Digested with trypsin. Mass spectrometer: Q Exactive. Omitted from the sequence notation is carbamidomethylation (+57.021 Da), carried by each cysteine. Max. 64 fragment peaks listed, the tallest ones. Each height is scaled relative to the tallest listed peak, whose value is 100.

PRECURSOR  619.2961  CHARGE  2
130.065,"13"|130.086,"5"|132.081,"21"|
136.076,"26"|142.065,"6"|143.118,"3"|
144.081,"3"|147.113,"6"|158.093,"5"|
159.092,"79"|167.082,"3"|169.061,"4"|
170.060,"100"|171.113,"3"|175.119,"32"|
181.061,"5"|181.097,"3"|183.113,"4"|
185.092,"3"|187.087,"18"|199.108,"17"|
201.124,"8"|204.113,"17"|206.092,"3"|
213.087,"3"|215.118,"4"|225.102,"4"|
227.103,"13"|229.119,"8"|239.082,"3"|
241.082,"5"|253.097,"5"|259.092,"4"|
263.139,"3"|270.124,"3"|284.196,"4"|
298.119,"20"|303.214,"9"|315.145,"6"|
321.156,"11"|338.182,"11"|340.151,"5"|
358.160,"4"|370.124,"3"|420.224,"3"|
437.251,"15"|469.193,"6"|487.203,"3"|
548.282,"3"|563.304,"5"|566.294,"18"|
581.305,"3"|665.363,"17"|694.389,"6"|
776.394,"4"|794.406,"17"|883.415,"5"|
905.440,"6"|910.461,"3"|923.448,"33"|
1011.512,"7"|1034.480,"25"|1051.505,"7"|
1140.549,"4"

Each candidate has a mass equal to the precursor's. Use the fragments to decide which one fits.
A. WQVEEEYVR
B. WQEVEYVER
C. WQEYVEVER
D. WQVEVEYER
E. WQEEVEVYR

Candidate E: WQEEVEVYR. Number of matched b and y ions: 6 for A, 6 for B, 5 for C, 4 for D and 9 for E.

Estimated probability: 0.99
Marked peaks: 136.076 (immonium Y) | 158.093 (y1-NH3) | 159.092 (immonium W) | 175.119 (y1) | 201.124 (internal EV-CO) | 229.119 (internal EV) | 241.082 (internal EE-H2O) | 259.092 (internal EE) | 263.139 (internal VY) | 298.119 (b2-NH3) | 315.145 (b2) | 321.156 (y2-NH3) | 338.182 (y2) | 340.151 (internal EEV-H2O) | 358.160 (internal EEV) | 420.224 (y3-NH3) | 437.251 (y3) | 487.203 (internal EEVE) | 548.282 (y4-H2O) | 566.294 (y4) | 665.363 (y5) | 776.394 (y6-H2O) | 794.406 (y6) | 905.440 (y7-H2O) | 923.448 (y7) | 1034.480 (y8-NH3) | 1051.505 (y8)